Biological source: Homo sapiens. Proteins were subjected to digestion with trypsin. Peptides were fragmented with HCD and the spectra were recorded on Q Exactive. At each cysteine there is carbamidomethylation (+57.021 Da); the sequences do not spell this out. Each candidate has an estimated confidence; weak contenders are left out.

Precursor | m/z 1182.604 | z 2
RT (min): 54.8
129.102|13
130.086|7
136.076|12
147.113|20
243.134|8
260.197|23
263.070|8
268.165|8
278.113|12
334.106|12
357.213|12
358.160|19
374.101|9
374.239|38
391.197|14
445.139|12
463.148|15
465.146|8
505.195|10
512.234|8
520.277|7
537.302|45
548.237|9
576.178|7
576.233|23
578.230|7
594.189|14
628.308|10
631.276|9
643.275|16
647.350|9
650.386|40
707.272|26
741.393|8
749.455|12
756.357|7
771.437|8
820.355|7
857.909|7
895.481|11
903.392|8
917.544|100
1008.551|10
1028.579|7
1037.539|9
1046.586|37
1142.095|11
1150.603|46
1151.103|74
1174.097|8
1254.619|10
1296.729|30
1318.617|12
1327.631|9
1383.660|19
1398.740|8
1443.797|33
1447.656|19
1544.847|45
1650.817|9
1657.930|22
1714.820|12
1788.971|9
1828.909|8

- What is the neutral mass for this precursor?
  2363.193 Da, found by subtracting 1.00728 from the m/z and multiplying the difference by 2.

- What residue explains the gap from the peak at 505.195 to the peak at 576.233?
  The match is alanine (A): gap 71.038, residue mass 71.037.

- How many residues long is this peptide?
  The peptide has 20 residues.

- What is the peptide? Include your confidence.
  IEDM[+15.9949]AMLTFLHEPAVLYNLK, probability 0.99

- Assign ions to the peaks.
  917.544 y8
1151.103 precursor-CH4SO²⁺ 13C
1150.603 precursor-CH4SO²⁺
1544.847 y13
537.302 y4
650.386 y5
374.239 y3
1046.586 y9
1443.797 y12
1296.729 y11
707.272 b6
576.233 b5
260.197 y2
1657.930 y14
147.113 y1
1383.660 b12-CH4SO
1447.656 b12
358.160 b3
643.275 b6-CH4SO
463.148 int. EDM[+15.9949]A
391.197 int. LYN
129.102 y1-H2O
357.213 y3-NH3
1318.617 b11
136.076 imm Y
749.455 y6
334.106 int. DM[+15.9949]A
278.113 int. YN
1714.820 b15
505.195 b4
1254.619 b11-CH4SO
1650.817 b15-CH4SO
1788.971 y15
548.237 a5
512.234 b5-CH4SO
243.134 b2
903.392 b8-H2O
263.070 int. DM[+15.9949]
1174.097 precursor-NH3²⁺
465.146 int. DM[+15.9949]AM
268.165 int. PAV
756.357 b7-CH4SO
1028.579 y9-H2O
820.355 b7
857.909 b15²⁺
130.086 y1-NH3
520.277 y4-NH3

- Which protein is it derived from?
  Myosin-7 (MYH7, P12883), residues 87 to 106.

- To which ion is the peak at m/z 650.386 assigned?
  You are looking at y5 at m/z 650.386, which corresponds to the last 5 residues (LYNLK), charge 1+.